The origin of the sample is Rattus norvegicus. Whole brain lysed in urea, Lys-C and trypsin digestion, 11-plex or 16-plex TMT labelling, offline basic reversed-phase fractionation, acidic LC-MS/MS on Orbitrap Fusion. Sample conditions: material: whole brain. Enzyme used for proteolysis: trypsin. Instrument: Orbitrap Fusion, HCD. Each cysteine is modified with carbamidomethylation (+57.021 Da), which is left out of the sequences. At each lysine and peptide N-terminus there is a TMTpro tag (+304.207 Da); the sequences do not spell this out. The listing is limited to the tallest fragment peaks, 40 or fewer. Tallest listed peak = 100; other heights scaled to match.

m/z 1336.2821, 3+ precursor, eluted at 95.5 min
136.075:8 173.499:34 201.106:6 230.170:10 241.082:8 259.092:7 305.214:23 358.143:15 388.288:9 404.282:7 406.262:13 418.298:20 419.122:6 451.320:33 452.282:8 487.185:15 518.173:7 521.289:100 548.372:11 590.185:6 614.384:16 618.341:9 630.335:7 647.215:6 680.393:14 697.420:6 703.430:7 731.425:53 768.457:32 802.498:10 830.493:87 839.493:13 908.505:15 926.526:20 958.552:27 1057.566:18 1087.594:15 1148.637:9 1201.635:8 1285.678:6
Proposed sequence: TDPLVQENGCEEYGIMCPMEEVM[Oxidation]SAAMYK - 35% / TDPLVQENGCEEYGIMCPMEEVMSAAM[Oxidation]YK - 30% / TDPLVQENGCEEYGIMCPM[Oxidation]EEVMSAAMYK - 15% / TDPLVQENGCEEYGIM[Oxidation]CPMEEVMSAAMYK - 10%
Too few site-determining ions to place the modification firmly.
From protein: Oxidation resistance protein 1 (Oxr1, Q4V8B0)
Protein positions: 240-268
Observed mass: 4005.824 Da
Fragment matches, assuming the first:
y1	451.320
y2	614.384
b1	406.262
b2	521.289
b3	618.341
b4	731.425
b5	830.493
b6	958.552
b7	1087.594
b8	1201.635
y7-CH4SO	1057.566
y9-CH4SO	1285.678
a4	703.430
a5	802.498
internal-EE-H2O	241.082
internal-EE	259.092
internal-PME	358.143
internal-CEE	419.122
internal-PMEE	487.185
internal-CPME	518.173
immonium Y	136.075
tag ion	305.214